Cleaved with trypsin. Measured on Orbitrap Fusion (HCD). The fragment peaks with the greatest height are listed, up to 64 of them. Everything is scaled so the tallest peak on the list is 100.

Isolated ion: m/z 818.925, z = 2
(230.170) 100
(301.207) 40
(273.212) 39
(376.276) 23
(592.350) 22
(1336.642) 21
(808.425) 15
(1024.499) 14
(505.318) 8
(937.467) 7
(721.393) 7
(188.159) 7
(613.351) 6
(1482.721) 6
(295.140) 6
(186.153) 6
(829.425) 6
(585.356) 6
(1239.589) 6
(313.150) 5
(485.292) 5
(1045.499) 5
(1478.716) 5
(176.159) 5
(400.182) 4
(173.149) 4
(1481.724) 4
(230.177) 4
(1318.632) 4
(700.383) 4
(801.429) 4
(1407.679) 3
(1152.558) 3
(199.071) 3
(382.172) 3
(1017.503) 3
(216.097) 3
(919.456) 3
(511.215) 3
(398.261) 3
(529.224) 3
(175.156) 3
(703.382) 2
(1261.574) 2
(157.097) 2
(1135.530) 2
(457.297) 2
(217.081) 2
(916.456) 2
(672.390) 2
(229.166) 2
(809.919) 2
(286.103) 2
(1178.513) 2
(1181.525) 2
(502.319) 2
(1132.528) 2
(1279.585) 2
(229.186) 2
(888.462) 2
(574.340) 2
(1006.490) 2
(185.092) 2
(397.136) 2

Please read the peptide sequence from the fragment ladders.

At charge 2+, a precursor m/z of 818.925 gives a neutral mass of 1635.835 Da.

y series (read from the C-terminus; start 19.018, water plus a proton):
y1 376.276: +357.258 = K(+229.16)
y2 505.318: +129.042 = E
y3 592.350: +87.032 = S
y4 721.393: +129.043 = E
y5 808.425: +87.032 = S
y6 937.467: +129.042 = E
y7 1024.499: +87.032 = S
y8 1152.558: +128.059 = Q
y9 1239.589: +87.031 = S
y10 1336.642: +97.053 = P
Gap from the last y ion to MH+: 300.20 = A with the terminal +229.16

Reading from the N-terminal end, the b series starts at a proton (1.007):
b1 301.207: +300.200 = A with the terminal +229.16
b2 398.261: +97.054 = P
b3 485.292: +87.031 = S
b4 613.351: +128.059 = Q
b5 700.383: +87.032 = S
b6 829.425: +129.042 = E
b7 916.456: +87.031 = S
b8 1045.499: +129.043 = E
b9 1132.528: +87.029 = S
b10 1261.574: +129.046 = E
From: last b ion; to: whole peptide (MH+ - H2O); difference: 357.26 = K(+229.16)

The matched peptide reads [TMT6plex]-APSQSESESEK[TMT6plex] and has a calculated mass of 1635.836 Da.

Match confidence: near certain
Peak labels: 376.276 (y1 +K[TMT6plex]); 505.318 (y2 +E); 592.350 (y3 +S); 721.393 (y4 +E); 808.425 (y5 +S); 937.467 (y6 +E); 1024.499 (y7 +S); 1152.558 (y8 +Q); 1239.589 (y9 +S); 1336.642 (y10 +P); 301.207 (b1 +[TMT6plex]-A); 398.261 (b2 +P); 485.292 (b3 +S); 613.351 (b4 +Q); 700.383 (b5 +S); 829.425 (b6 +E); 916.456 (b7 +S); 1045.499 (b8 +E); 1132.528 (b9 +S); 1261.574 (b10 +E); 574.340 (y3-H2O); 703.382 (y4-H2O); 919.456 (y6-H2O); 1006.490 (y7-H2O); 1135.530 (y8-NH3); 1318.632 (y10-H2O); 273.212 (a1); 457.297 (a3); 585.356 (a4); 672.390 (a5); 801.429 (a6); 888.462 (a7); 1017.503 (a8); 809.919 (p-H2O 2+); 157.097 (PS-CO internal); 185.092 (PS internal); 199.071 (SE-H2O internal); 216.097 (SQ internal); 217.081 (SE internal); 295.140 (PSQ-H2O internal); 313.150 (PSQ internal); 400.182 (PSQS internal); 529.224 (PSQSE internal); 230.170 (tag ion)